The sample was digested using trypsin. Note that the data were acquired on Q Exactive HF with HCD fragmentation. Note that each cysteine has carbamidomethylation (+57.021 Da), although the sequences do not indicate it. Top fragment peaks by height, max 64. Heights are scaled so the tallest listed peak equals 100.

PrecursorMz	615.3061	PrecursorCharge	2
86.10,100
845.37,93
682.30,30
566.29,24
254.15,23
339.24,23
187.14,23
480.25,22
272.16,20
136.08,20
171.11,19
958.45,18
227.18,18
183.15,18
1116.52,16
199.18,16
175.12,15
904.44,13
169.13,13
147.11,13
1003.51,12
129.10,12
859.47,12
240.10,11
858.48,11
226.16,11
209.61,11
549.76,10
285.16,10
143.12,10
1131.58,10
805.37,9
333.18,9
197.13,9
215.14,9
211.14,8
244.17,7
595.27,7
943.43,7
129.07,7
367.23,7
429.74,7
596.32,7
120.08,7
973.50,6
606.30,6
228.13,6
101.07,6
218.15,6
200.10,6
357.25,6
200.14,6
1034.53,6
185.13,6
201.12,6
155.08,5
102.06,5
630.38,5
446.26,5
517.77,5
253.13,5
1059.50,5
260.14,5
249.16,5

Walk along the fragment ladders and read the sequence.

The precursor m/z of 615.3061 at charge 2+ translates to a neutral mass of 1228.598 Da.

y series | from C-terminus | start H2O + H+ (19.018):
y1 147.11: +128.09 = K
y 333.18: +186.07 = a gap that may be W, or A + D, or E + G (this step gives no order)
y 480.25: +147.07 = F
y 595.27: +115.02 = D
y 682.30: +87.03 = S
y 845.37: +163.07 = Y
y 958.45: +113.08 = L/I
y 1059.50: +101.05 = T
y 1116.52: +57.02 = G
End of the y ladder to MH+: 113.08 = L/I

b ladder, read from the N-terminal end, beginning with a proton (1.007):
b2 171.11: +170.10 = a gap that may be A + V, or G + L/I (this step gives no order)
b3 272.16: +101.05 = T

Result: LGTLYSDF[gap 186.07]K, incomplete where a mass is shown. Any L could be I.

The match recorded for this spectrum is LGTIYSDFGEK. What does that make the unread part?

The gap of 186.07 is GE, calculated 186.064.
Its calculated mass is 1228.598 Da, and the precursor gives 1228.598.

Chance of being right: 99%
Annotation: L/I immonium at 86.10, E immonium at 102.06, F immonium at 120.08, y1-H2O at 129.10, Y immonium at 136.08, a2 at 143.12, y1 at 147.11, b2 at 171.11, internal TI-CO at 187.14, internal TI-H2O at 197.13, internal TI at 215.14, a3 at 244.17, b3-H2O at 254.15, b3 at 272.16, y3 at 333.18, b4-H2O at 367.23, y4 at 480.25, y10-H2O^2 at 549.76, y5 at 595.27, p-H2O^2 at 606.30, y6 at 682.30, y7 at 845.37, y8 at 958.45, y9 at 1059.50, y10 at 1116.52
Probable second peptide in the scan: EQDPMAIVEAK/2 at m/z 615.81, with y2 at 218.15, y4 at 446.26, y6 at 630.38, y8 at 858.48, y9 at 973.50